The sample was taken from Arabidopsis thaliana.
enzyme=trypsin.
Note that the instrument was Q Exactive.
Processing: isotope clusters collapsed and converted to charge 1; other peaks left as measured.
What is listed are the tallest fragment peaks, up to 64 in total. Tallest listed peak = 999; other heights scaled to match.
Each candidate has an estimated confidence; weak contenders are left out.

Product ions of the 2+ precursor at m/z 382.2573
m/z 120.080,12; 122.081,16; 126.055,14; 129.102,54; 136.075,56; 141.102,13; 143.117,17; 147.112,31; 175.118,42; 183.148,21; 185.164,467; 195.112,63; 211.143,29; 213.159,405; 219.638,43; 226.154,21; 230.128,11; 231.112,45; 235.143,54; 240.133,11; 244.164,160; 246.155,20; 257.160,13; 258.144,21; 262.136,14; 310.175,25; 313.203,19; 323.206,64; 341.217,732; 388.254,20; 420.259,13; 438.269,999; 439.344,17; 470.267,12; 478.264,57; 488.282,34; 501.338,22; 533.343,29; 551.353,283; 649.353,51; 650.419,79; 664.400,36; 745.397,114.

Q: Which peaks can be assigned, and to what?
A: 147.112 [y1 +K] | 244.164 [y2 +P] | 341.217 [y3 +P] | 438.269 [y4 +P] | 219.638 [y4++] | 551.353 [y5 +I] | 650.419 [y6 +V] | 213.159 [b2 +IV] | 129.102 [y1-H2O] | 226.154 [y2-H2O] | 323.206 [y3-H2O] | 420.259 [y4-H2O] | 185.164 [a2] | 183.148 [internal-IP-CO] | 195.112 [internal-PP] | 211.143 [internal-IP]

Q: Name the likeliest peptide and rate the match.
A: IVIPPPK [99%]

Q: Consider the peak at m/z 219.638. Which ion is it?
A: m/z 219.638 corresponds to y4++, i.e. the last 4 residues (PPPK), charge 2+.